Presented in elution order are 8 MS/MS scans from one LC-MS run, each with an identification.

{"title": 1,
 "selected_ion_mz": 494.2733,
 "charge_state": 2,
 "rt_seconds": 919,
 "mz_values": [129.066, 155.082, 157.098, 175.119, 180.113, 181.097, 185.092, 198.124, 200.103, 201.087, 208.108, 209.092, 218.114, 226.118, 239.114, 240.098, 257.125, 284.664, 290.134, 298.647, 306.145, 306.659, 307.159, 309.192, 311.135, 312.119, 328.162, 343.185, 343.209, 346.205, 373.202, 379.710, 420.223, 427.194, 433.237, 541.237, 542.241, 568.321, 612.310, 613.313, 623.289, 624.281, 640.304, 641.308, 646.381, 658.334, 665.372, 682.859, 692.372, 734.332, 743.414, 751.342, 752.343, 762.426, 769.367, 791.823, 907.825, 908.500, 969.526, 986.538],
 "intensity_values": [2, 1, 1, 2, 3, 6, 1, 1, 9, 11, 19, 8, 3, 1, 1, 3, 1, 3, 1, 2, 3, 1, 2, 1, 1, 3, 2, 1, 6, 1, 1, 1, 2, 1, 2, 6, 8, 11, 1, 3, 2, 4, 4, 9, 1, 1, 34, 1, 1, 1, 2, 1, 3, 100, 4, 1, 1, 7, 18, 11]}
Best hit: QPPPPQPAR
Certainty: 0.95
Could also be: QPPPPPRAGA, 0.05
The fragments do not clearly separate these candidates.
PTMs: none; Chemical formula: C44H70N14O12; Backbone bonds with an ion: 5 of 8; Precursor neutral mass: 986.532 Da
What each peak is for the leading candidate: y1 (175.119); y3 (343.209); y5 (568.321); y5^2 (284.664); y6 (665.372); y7 (762.426); b2 (226.118); b4 (420.223); y7-NH3^2 (373.202); b2-H2O (208.108); b2-NH3 (209.092); b3-NH3 (306.145); a2 (198.124)

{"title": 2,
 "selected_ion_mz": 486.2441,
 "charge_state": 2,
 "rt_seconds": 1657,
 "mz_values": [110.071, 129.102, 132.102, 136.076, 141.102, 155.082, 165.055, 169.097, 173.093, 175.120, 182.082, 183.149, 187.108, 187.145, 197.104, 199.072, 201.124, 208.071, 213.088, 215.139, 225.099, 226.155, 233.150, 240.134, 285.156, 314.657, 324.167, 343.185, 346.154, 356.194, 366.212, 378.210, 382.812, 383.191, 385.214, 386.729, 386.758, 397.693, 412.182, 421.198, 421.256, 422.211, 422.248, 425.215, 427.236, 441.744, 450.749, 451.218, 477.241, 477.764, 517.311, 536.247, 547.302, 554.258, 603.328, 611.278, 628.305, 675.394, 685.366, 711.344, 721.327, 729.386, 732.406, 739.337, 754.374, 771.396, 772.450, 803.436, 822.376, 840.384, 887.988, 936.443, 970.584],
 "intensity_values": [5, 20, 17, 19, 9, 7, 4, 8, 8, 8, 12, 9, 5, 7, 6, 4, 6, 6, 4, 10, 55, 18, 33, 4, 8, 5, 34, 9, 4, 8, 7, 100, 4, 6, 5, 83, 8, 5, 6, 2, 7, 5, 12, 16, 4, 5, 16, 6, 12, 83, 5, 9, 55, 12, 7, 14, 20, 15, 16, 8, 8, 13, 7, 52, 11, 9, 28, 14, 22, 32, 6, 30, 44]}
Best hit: SHVTEGQTL
Certainty: 0.99
Could also be: nothing close
PTMs: none; Chemical formula: C40H66N12O16; Backbone bonds with an ion: 7 of 8; Precursor neutral mass: 970.474 Da
What each peak is: y1 (132.102); y2 (233.150); b2 (225.099); b3 (324.167); b4 (425.215); b5 (554.258); b6 (611.278); b7 (739.337); b8 (840.384); y2-H2O (215.139); b5-H2O (536.247); b7-H2O (721.327); b8-H2O (822.376); b8-NH3^2 (412.182); a2 (197.104); a7 (711.344); precursor-H2O^2 (477.241); imm H (110.071)
Likely also present: APASQASLRA, charge 2, m/z 486.27; its peaks: b2 (169.097); b3 (240.134); y5 (517.311); y7 (732.406); y8 (803.436)

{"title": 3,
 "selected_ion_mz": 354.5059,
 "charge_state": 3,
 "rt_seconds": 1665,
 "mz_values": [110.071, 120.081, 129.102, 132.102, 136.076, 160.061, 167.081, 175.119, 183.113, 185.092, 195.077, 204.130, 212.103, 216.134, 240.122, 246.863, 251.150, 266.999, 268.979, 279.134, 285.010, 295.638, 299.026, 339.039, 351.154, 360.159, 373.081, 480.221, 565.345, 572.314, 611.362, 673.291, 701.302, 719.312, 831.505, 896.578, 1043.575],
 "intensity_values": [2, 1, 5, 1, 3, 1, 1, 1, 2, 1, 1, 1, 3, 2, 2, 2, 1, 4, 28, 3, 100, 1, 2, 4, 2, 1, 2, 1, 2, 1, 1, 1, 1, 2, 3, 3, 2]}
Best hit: IHHDSEPNL
Certainty: 0.90
Could also be: nothing close
PTMs: none; Chemical formula: C45H68N14O16; Backbone bonds with an ion: 4 of 8; Precursor neutral mass: 1060.496 Da
What each peak is: y1 (132.102); b2 (251.150); b5^2 (295.638); b6 (719.312); b6^2 (360.159); b6-H2O (701.302); b6-H2O^2 (351.154); imm H (110.071)

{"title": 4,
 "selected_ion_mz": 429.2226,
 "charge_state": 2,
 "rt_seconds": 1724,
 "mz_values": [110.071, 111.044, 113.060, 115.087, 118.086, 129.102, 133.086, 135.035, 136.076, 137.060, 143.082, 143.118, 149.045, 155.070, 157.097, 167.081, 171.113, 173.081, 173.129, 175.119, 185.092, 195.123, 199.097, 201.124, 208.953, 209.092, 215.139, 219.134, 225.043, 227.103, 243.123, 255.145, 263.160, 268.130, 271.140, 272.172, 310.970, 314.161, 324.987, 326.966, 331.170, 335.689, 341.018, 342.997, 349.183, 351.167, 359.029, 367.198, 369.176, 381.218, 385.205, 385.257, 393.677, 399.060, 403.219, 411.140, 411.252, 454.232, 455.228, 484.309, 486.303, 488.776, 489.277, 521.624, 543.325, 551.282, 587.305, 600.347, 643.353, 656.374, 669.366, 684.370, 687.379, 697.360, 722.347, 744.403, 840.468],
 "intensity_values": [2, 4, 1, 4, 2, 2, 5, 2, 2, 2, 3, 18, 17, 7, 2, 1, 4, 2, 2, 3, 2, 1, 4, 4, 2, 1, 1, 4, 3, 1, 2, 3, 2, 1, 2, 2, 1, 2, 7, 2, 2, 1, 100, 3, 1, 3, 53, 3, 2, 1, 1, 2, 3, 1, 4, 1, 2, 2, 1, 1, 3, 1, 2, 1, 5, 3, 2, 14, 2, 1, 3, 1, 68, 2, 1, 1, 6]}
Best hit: AAQPSPSTV
Certainty: 0.90
Could also be: nothing close
PTMs: none; Chemical formula: C36H60N10O14; Backbone bonds with an ion: 5 of 8; Precursor neutral mass: 856.431 Da
What each peak is: y1 (118.086); y2 (219.134); y4 (403.219); y6 (587.305); b2 (143.082); b3 (271.140); b5 (455.228); y2-H2O (201.124); y4-H2O (385.205); b4-NH3 (351.167); b8-H2O (722.347); a2 (115.087)
Likely also present: AVSGGTLPR, charge 2, m/z 429.25; its peaks: b2 (171.113); y1 (175.119); y2 (272.172); y3 (385.257); y4 (486.303); y5 (543.325); y6 (600.347); y7 (687.379)

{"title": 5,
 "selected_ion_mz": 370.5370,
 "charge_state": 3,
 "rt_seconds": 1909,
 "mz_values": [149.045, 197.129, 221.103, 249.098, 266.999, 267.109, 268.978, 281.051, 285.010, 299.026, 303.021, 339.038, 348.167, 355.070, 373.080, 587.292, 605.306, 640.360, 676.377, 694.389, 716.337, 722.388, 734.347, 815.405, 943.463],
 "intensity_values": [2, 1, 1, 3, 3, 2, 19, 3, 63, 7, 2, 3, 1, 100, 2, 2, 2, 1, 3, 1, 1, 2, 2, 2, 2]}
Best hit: EHVKEVQQL
Certainty: 0.90
Could also be: nothing close
PTMs: none; Chemical formula: C48H80N14O16; Backbone bonds with an ion: 2 of 8; Precursor neutral mass: 1108.589 Da
What each peak is: b2 (267.109); b6 (722.388); b2-H2O (249.098); b3-H2O (348.167); b5-H2O (605.306); a6 (694.389)

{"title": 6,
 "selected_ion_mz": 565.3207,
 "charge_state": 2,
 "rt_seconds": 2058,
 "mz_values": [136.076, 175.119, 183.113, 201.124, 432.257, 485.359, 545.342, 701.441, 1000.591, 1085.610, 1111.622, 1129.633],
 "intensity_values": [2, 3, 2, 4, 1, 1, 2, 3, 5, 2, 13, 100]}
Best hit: EVAERLGVTR
Certainty: 0.90
Could also be: nothing close
PTMs: none; Chemical formula: C47H84N16O16; Backbone bonds with an ion: 5 of 9; Precursor neutral mass: 1128.627 Da
What each peak is: y1 (175.119); y4 (432.257); y5 (545.342); y6 (701.441); y9 (1000.591); a2 (201.124); precursor (1129.633)

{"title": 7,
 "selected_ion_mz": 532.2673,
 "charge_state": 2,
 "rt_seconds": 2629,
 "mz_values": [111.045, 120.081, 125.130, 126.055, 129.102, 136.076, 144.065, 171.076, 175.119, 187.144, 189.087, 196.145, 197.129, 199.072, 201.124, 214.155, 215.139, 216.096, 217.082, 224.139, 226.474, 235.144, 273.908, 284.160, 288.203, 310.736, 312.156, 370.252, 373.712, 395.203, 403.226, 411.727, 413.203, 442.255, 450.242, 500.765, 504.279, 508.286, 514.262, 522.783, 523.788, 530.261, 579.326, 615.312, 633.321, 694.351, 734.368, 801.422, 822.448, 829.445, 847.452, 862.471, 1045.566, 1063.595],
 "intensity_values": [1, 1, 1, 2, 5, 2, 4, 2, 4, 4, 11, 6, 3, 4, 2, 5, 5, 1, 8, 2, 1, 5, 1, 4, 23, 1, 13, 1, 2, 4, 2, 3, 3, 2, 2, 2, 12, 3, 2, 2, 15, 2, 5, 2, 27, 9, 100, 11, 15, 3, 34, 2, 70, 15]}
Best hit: DTITETDLR
Certainty: 0.99
Could also be: nothing close
PTMs: none; Chemical formula: C43H74N12O19; Backbone bonds with an ion: 7 of 8; Precursor neutral mass: 1062.520 Da
What each peak is: y1 (175.119); y2 (288.203); y3 (403.226); y4 (504.279); y5 (633.321); y6 (734.368); y7 (847.452); b2 (217.082); y5-H2O (615.312); y7-H2O (829.445); b2-H2O (199.072); b3-H2O (312.156); b4-H2O (413.203); a2 (189.087); internal TI-CO (187.144); internal TI-H2O (197.129); internal TI (215.139)

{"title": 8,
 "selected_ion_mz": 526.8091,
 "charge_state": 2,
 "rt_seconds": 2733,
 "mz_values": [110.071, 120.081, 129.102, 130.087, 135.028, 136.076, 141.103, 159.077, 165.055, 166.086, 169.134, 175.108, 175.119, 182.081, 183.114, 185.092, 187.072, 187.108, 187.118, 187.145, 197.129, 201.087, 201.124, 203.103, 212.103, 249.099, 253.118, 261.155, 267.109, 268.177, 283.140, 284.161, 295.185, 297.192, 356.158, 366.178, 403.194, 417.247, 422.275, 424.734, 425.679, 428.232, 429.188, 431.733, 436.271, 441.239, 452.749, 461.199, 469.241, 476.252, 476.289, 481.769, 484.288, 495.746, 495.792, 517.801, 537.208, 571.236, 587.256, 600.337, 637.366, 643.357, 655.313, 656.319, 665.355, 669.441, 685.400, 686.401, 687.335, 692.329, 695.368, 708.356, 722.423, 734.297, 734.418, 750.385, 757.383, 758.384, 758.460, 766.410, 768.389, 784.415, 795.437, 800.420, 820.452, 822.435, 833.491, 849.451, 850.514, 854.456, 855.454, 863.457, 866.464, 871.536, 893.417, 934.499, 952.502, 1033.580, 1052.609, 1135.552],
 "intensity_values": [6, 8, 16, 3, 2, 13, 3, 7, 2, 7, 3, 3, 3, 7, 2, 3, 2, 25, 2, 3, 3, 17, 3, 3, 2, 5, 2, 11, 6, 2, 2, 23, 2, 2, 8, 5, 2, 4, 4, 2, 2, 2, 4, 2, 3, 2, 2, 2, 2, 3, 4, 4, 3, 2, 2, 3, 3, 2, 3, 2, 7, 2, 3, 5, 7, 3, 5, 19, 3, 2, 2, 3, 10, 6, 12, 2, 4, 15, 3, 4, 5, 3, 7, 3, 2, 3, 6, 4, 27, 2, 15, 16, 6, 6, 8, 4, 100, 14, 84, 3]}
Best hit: TTKSRLALY
Certainty: 0.90
Could also be: nothing close
PTMs: none; Chemical formula: C47H81N13O14; Backbone bonds with an ion: 4 of 8; Precursor neutral mass: 1051.604 Da
What each peak is: y1 (182.081); y6 (722.423); y7 (850.514); y8^2 (476.289); b2 (203.103); b8 (871.536); b8^2 (436.271); y7-NH3 (833.491); y7-NH3^2 (417.247); b2-H2O (185.092); a2 (175.108); precursor-H2O^2 (517.801); precursor (1052.609); imm Y (136.076)

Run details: Taxon: Homo sapiens. The sample: material: primary tumor tissue (colon); clinical group: colorectal adenocarcinoma; extract: HLA class I peptides (W6/32 immunoprecipitation). The peptides went into the measurement without being digested by a protease. Spectrometer: Orbitrap Ascend.